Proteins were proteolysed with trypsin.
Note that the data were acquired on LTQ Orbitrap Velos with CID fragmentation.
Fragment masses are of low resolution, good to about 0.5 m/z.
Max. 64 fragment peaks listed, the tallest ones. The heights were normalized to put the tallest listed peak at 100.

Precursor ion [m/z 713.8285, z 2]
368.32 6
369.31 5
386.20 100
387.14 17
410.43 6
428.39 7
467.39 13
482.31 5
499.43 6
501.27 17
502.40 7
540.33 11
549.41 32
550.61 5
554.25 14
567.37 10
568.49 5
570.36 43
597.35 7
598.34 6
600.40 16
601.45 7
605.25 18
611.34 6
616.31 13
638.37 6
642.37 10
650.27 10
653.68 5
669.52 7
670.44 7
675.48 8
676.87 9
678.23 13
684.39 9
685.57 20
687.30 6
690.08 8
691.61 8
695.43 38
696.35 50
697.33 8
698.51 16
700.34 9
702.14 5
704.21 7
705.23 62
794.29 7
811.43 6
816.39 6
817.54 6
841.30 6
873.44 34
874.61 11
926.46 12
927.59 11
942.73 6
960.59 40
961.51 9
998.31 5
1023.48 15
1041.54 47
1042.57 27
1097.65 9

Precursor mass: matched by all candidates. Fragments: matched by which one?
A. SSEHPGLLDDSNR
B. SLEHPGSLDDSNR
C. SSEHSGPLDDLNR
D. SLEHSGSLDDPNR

D - SLEHSGSLDDPNR. For the b and y ions, the match counts are 1 for A, 5 for B, 1 for C and 16 for D.

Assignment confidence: 99%
Peak identities: 368.32 y3-H2O, 386.20 y3, 387.14 y3 M+1, 467.39 b4, 501.27 y4, 502.40 y4 M+1, 549.41 y10²⁺, 554.25 b5, 611.34 b6, 616.31 y5, 705.23 prec-H2O²⁺, 811.43 b8, 816.39 y7, 873.44 y8, 874.61 y8 M+1, 926.46 b9, 960.59 y9, 961.51 y9 M+1, 1023.48 b10-H2O, 1041.54 b10, 1042.57 b10 M+1, 1097.65 y10